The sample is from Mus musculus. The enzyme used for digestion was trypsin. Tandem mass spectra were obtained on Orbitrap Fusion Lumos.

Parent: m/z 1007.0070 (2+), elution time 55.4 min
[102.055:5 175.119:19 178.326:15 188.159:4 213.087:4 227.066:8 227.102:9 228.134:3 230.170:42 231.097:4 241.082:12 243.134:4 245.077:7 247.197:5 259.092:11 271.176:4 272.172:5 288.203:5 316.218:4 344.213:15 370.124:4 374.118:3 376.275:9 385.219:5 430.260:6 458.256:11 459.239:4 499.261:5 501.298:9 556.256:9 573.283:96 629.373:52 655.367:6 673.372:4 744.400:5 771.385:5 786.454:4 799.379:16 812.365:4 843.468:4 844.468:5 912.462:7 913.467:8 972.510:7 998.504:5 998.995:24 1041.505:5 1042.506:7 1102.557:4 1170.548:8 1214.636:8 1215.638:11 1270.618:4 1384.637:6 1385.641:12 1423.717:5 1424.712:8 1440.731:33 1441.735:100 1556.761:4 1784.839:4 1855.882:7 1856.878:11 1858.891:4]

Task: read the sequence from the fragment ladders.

Converting the precursor at m/z 1007.0070 (2+) to neutral mass gives 2011.999 Da.

We read the y series from the C-terminus, starting from water plus a proton (19.018):
y1 175.119: +156.101 = R
y2 288.203: +113.084 = L/I
y? 629.373: +341.170 = an open gap
y? 744.400: +115.027 = possibly D
y? 843.468: +99.068 = V
y? 972.510: +129.042 = E
y? 1214.636: +242.126 = a gap, perhaps E + L/I
y? 1440.731: +226.095 = a gap, perhaps E + P
Difference between MH+ and the last y ion: 572.28 = an open gap

b series from the N-terminal end, starting value H+ (1.007):
b1 344.213: +343.206 = N with the terminal +229.16
b2 458.256: +114.043 = N
b3 573.283: +115.027 = D
b5 799.379: +226.096 = a gap, perhaps E + P
b6 912.462: +113.083 = L/I
b7 1041.505: +129.043 = E
b8 1170.548: +129.043 = E
b10 1384.637: +214.089 = a gap, perhaps D + V

Combined: [TMT6plex]-NND[226.096]LEEV[115.027][341.170]LR. These steps give only the mass of each gap. Each L may be isoleucine.

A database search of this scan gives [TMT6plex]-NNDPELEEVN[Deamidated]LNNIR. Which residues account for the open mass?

The gap of 226.096 is PE, calculated 226.095.
The gap of 115.027 is N[Deamidated], calculated 115.027.
The gap of 341.170 is LNN, calculated 341.170.
Peptide mass: 2012.001 Da (calculated).

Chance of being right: 99%
Fragment ions:
- y1, 175.119
- y2, 288.203
- y5, 629.373
- y6, 744.400
- y7, 843.468
- y8, 972.510
- y10, 1214.636
- y12, 1440.731
- b1, 344.213
- b2, 458.256
- b3, 573.283
- b5, 799.379
- b6, 912.462
- b7, 1041.505
- b8, 1170.548
- b10, 1384.637
- y2-NH3, 271.176
- y3-NH3, 385.219
- y4-NH3, 499.261
- y12-NH3, 1423.717
- b3-NH3, 556.256
- a1, 316.218
- a2, 430.260
- a5, 771.385
- int. DP, 213.087
- int. PE, 227.102
- int. LN, 228.134
- int. EE-CO, 231.097
- int. EE-H2O, 241.082
- int. EL, 243.134
- int. EE, 259.092
- imm. E, 102.055
- whole tag, 230.170
- b6 13C, 913.467
- b7 13C, 1042.506
- y12-NH3 13C, 1424.712